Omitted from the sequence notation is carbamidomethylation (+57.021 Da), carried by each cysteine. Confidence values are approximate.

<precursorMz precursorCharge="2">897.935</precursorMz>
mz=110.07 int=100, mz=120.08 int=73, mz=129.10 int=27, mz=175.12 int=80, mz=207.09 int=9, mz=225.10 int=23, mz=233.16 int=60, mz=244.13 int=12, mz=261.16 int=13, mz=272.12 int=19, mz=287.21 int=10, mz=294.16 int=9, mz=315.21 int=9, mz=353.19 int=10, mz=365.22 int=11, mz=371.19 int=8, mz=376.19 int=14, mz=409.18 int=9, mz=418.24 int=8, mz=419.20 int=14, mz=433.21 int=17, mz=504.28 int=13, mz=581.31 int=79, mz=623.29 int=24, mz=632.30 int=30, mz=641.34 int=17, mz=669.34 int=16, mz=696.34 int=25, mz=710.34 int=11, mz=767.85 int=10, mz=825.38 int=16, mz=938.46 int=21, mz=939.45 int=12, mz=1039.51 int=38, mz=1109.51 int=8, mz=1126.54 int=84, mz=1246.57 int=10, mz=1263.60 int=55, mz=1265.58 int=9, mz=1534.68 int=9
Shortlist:
- FIDGVHSTLEDYKDR: 99%
Mods: none
Chemical formula: C79H119N21O27
Intensity explained: 87%
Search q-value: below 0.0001
Organism: Neurospora crassa
Residues the ladder does not order: F1-I2, K13-D14
Explained peaks:
- 110.07: H immonium
- 120.08: F immonium
- 175.12: y1
- 207.09: int(HS-H2O)
- 225.10: int(HS)
- 233.16: a2
- 244.13: int(KD)
- 261.16: b2
- 272.12: int(DGV)
- 294.16: int(GVH)
- 376.19: b3
- 409.18: int(DGVH)
- 418.24: y3
- 433.21: b4
- 581.31: y4
- 623.29: y10-H2O++
- 632.30: y10++
- 641.34: a6
- 669.34: b6
- 696.34: y5
- 710.34: y12++
- 767.85: y13++
- 825.38: y6
- 938.46: y7
- 1039.51: y8
- 1109.51: y9-NH3
- 1126.54: y9
- 1246.57: y10-NH3
- 1263.60: y10

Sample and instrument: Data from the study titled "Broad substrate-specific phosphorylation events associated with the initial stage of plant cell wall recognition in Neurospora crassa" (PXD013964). Sample origin: Neurospora crassa. Recorded for this sample: strain: FGSC 2489; genotype: wild type; medium: Vogel's salts, pre-grown on 2% sucrose; treatment: D-xylose; dose: 2 mM; time: 2 minute. The digest was prepared with trypsin. Note that the instrument was Q Exactive.